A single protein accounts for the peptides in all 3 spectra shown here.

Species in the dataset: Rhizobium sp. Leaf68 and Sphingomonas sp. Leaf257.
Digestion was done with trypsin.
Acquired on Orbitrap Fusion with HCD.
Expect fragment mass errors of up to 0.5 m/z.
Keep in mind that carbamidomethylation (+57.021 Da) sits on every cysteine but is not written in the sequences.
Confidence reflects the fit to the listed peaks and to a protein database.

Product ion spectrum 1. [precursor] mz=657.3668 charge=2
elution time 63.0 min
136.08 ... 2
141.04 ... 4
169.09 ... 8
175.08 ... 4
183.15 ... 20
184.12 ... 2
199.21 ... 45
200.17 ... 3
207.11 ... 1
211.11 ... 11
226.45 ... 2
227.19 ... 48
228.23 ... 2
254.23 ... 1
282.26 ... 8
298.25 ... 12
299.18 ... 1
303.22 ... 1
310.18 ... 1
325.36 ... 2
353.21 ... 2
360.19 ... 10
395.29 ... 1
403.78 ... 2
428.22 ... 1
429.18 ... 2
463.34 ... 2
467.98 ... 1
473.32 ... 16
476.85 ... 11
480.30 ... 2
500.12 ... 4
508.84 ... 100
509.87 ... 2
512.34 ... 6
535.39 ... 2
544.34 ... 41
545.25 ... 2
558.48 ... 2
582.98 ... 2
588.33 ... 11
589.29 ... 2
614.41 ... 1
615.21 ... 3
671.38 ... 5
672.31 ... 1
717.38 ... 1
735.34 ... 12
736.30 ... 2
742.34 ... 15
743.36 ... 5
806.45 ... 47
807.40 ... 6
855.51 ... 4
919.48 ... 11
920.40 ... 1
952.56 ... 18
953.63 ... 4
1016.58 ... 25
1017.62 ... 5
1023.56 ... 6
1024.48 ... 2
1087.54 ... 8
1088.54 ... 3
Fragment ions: 175.08 y(1) +R; 303.22 y(2) +Q; 360.19 y(3) +G; 473.32 y(4) +I; 588.33 y(5) +D; 735.34 y(6) +M[+15.9949]; 806.45 y(7) +A; 919.48 y(8) +I; 1016.58 y(9) +P; 508.84 y(9)^2+; 1087.54 y(10) +A; 544.34 y(10)^2+; 227.19 b(2) +LI; 298.25 b(3) +A; 199.21 a(2); 589.29 y(5) isotope; 736.30 y(6) isotope; 807.40 y(7) isotope; 920.40 y(8) isotope; 1017.62 y(9) isotope; 1088.54 y(10) isotope
Candidate: LIAPIAM[+15.9949]DIGQR (secure, 99%)

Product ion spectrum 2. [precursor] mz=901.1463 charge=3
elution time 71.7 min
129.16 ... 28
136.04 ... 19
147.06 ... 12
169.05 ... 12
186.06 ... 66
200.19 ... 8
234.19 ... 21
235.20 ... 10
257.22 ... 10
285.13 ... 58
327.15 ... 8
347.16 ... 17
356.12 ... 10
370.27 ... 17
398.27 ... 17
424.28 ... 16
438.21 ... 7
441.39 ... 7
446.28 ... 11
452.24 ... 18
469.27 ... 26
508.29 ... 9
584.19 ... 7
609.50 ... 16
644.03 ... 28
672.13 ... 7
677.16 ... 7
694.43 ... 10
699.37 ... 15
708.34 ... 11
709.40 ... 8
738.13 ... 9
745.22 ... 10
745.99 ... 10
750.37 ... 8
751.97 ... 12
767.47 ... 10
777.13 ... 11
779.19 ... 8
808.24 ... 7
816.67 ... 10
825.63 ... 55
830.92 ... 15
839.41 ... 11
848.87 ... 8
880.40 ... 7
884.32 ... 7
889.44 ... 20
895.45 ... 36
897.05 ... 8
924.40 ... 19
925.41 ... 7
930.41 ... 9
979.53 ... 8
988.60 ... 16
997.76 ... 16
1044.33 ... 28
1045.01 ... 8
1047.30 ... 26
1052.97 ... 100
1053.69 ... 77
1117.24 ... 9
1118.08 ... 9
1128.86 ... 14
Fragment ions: 147.06 y(1) +K; 234.19 y(2) +S; 347.16 y(3) +L; 446.28 y(4) +V; 609.50 y(5) +Y; 924.40 y(8) +SEV; 777.13 y(13)^2+; 1052.97 y(19)^2+; 1117.24 y(20)^2+ +K; 745.22 y(20)^3+; 186.06 b(2) +GQ; 285.13 b(3) +V; 398.27 b(4) +L; 469.27 b(5) +A; 644.03 b(13)^2+; 751.97 b(15)^2+ +TD; 889.44 b(17)^2+ +FQ; 997.76 b(19)^2+ +SE; 1047.30 b(20)^2+ +V; 1128.86 b(21)^2+ +Y; 129.16 y(1)-H2O; 169.05 b(2)-NH3; 452.24 b(5)-NH3; 880.40 b(17)-H2O^2+; 988.60 b(19)-H2O^2+; 257.22 a(3); 370.27 a(4); 441.39 a(5); 694.43 b(7) or b(14)^2+; 708.34 y(6) or y(12)^2+; 816.67 b(16)-H2O^2+ or y(14)-H2O^2+; 825.63 y(14)^2+ or b(16)^2+; 895.45 precursor-H2O^3+; 136.04 immonium Y; 925.41 y(8) isotope
Candidate: GQVLAKPGSITPHTDFQSEVYVLSK (secure, 99%)

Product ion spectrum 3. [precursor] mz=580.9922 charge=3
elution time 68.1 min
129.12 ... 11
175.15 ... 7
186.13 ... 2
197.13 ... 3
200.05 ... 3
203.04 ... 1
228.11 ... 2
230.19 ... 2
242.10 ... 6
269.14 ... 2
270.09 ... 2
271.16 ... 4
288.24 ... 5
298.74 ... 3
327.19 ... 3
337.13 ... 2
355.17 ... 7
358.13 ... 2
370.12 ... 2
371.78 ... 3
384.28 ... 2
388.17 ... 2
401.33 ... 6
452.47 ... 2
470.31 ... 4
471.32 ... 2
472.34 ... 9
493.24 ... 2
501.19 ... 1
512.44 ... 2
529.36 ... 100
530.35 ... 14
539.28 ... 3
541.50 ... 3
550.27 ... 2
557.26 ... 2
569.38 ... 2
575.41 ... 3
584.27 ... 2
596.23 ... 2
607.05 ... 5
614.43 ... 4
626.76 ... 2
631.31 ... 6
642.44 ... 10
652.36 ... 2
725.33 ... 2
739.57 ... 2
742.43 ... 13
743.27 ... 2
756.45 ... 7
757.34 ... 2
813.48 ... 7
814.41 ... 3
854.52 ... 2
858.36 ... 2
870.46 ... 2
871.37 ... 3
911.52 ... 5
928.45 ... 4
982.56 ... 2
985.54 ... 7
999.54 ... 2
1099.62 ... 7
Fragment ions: 175.15 y(1) +R; 288.24 y(2) +I; 401.33 y(3) +L; 472.34 y(4) +A; 529.36 y(5) +G; 642.44 y(6) +I; 756.45 y(7) +N; 928.45 y(9) +GD; 999.54 y(10) +A; 242.10 b(2) +KL; 355.17 b(3) +L; 470.31 b(4) +D; 614.43 b(6) +SG; 742.43 b(7) +Q; 371.78 b(7)^2+; 813.48 b(8) +A; 870.46 b(9) +G; 985.54 b(10) +D; 1099.62 b(11) +N; 550.27 b(11)^2+; 607.05 b(12)^2+ +I; 271.16 y(2)-NH3; 384.28 y(3)-NH3; 512.44 y(5)-NH3; 911.52 y(9)-NH3; 982.56 y(10)-NH3; 539.28 b(5)-H2O; 471.32 b(4) isotope; 530.35 y(5) isotope; 743.27 b(7) isotope; 757.34 y(7) isotope; 814.41 b(8) isotope
Candidate: KLLDSGQAGDNIGALIR (secure, 99%)

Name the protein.
Elongation factor Tu (tuf, A0A147J9N6, Sphingomonas sanguinis).

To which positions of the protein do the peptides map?
KLLDSGQAGDNIGALIR (267-283), GQVLAKPGSITPHTDFQSEVYVLSK (293-317), LIAPIAMDIGQR (366-377).

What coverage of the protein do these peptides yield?
That is 54 of 397 residues, so 14%.